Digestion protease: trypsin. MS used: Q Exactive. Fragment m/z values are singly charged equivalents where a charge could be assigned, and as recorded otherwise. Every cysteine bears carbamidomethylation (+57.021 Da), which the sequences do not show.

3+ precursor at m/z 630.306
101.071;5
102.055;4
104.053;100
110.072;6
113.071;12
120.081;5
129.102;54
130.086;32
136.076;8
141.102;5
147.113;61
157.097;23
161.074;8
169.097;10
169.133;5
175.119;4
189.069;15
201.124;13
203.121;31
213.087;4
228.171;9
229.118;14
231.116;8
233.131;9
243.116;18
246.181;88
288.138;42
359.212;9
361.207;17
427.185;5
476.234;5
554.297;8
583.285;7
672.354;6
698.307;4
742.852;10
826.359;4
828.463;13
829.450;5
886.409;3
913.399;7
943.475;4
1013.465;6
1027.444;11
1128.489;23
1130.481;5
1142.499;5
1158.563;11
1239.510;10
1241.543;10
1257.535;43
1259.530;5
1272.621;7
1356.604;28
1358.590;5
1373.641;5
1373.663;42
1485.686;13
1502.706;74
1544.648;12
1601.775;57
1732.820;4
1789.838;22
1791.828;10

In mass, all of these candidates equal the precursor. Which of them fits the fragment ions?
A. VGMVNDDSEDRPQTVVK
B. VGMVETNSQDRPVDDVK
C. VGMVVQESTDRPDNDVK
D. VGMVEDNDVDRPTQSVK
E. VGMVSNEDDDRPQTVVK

VGMVETNSQDRPVDDVK, option B. Matched b and y ion counts: 9 for A, 15 for B, 9 for C, 9 for D and 9 for E.

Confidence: 99%
Ion assignments: {"imm Q": 101.071, "imm E": 102.055, "imm M": 104.053, "a2": 129.102, "y1-NH3": 130.086, "y1": 147.113, "b2": 157.097, "int GM-CO": 161.074, "int GM": 189.069, "int VE-CO": 201.124, "int MV-CO": 203.121, "y2-H2O": 228.171, "int VE": 229.118, "int MV": 231.116, "y2": 246.181, "b3": 288.138, "y3": 361.207, "int PVDD": 427.185, "y4": 476.234, "y6": 672.354, "y13-H2O++": 742.852, "y7": 828.463, "y16-H2O++": 886.409, "y8": 943.475, "y11": 1272.621, "y12": 1373.663, "y13-NH3": 1485.686, "y13": 1502.706, "y14": 1601.775, "y15": 1732.820, "y16": 1789.838}